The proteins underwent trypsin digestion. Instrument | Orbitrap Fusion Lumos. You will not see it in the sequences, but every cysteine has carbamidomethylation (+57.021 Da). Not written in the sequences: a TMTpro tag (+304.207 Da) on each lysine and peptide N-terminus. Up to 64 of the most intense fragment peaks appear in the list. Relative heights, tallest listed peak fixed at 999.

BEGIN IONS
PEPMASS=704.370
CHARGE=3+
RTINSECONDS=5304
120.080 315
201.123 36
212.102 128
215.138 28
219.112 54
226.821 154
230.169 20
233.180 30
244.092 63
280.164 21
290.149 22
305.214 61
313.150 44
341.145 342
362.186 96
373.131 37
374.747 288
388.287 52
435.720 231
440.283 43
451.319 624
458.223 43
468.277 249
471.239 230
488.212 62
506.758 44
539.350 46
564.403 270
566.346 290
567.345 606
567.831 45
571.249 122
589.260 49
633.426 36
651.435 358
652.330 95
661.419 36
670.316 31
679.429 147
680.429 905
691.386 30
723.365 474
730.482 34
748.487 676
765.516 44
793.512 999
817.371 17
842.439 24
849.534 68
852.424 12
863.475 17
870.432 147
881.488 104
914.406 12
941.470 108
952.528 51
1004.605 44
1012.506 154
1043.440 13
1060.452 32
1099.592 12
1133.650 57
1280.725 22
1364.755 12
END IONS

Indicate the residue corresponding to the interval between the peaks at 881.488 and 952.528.
Spacing 71.040 -> alanine (A), residue mass 71.037.

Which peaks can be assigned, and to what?
451.319 [y1], 566.346 [y2], 679.429 [y3], 881.488 [y5], 952.528 [y6], 1099.592 [y7], 652.330 [b3], 723.365 [b4], 870.432 [b5], 941.470 [b6], 1012.506 [b7], 661.419 [y3-18], 863.475 [y5-18], 852.424 [b5-18], 842.439 [a5], 290.149 [internal-AFA], 120.080 [F immonium], 305.214 [tag ion]

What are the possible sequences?
SMEAFAAFASDLDK, 0.99
Likely co-fragmented peptide: YVILPNEFTVEGGELTPSLK, charge 4, m/z 704.40; its peaks: 564.403 [y2], 567.345 [b2], 651.435 [y3], 680.429 [b3], 748.487 [y4], 793.512 [b4], 849.534 [y5], 1004.605 [b6], 1133.650 [b7], 1280.725 [b8]